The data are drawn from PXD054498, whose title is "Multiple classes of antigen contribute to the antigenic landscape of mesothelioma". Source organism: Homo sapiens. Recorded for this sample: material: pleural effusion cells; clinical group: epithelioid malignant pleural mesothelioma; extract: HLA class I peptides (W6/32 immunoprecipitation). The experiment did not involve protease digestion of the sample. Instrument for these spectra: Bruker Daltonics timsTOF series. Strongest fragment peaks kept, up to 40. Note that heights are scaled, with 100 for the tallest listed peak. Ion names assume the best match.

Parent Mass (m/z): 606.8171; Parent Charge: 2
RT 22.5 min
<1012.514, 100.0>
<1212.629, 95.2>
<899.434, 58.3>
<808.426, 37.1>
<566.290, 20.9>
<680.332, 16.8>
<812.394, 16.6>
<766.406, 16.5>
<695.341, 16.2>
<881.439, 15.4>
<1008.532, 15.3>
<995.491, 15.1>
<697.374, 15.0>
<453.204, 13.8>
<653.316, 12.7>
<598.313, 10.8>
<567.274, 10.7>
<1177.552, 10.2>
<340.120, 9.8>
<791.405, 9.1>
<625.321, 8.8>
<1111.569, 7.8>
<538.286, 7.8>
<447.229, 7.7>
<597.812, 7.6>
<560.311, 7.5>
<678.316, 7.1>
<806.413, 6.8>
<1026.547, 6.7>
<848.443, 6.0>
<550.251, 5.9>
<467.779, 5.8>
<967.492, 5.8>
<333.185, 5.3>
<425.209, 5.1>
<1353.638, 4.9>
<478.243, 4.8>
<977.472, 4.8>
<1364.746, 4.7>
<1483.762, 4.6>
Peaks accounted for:
- y2 +KW, 333.185
- y3 +N, 447.229
- y4 +I, 560.311
- y5 +H, 697.374
- y6 +D, 812.394
- y7 +S, 899.434
- y8 +I, 1012.514
- y9 +V, 1111.569
- b6, 653.316
- b7 +I, 766.406
- b9 +NK, 1008.532
- y5-NH3, 680.332
- y7-H2O, 881.439
- y8-NH3, 995.491
- a6, 625.321
- p-H2O 2+, 597.812
- p-NH3 2+, 598.313
- p, 1212.629
- SDH internal, 340.120
- ISDH internal, 453.204
Top hit: TVISDHINKW (secure)
Elemental formula: C55H85N15O16
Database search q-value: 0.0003
Protein's organism: Homo sapiens
Precursor neutral mass: 1211.620 Da
Stretches of unproven order: none